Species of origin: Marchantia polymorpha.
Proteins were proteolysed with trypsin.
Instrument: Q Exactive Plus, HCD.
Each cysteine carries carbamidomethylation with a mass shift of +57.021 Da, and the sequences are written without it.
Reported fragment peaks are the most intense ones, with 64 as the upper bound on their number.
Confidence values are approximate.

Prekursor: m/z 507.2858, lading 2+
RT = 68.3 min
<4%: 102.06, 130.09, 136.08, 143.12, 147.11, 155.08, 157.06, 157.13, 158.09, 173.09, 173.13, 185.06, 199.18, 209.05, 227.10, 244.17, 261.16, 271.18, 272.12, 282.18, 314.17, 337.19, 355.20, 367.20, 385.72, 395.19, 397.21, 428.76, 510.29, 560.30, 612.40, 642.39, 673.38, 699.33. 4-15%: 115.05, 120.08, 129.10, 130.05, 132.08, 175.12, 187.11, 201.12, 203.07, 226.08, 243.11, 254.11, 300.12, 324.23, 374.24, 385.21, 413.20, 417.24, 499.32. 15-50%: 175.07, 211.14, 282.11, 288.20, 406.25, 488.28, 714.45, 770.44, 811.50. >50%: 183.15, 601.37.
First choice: DSPIIAEIR
Match confidence: almost certain
Elemental formula: C44H76N12O15 | Matched intensity: 75% | Observed mass: 1012.557 Da
Assigned peaks: 175.12 [y1 +R]; 288.20 [y2 +I]; 417.24 [y3 +E]; 488.28 [y4 +A]; 601.37 [y5 +I]; 714.45 [y6 +I]; 811.50 [y7 +P]; 406.25 [y7²⁺]; 203.07 [b2 +DS]; 300.12 [b3 +P]; 413.20 [b4 +I]; 158.09 [y1-NH3]; 271.18 [y2-NH3]; 185.06 [b2-H2O]; 282.11 [b3-H2O]; 395.19 [b4-H2O]; 175.07 [a2]; 272.12 [a3]; 385.21 [a4]; 183.15 [PI-CO internal]; 211.14 [PI internal]; 314.17 [IAE internal]; 324.23 [PII internal]; 102.06 [E immonium]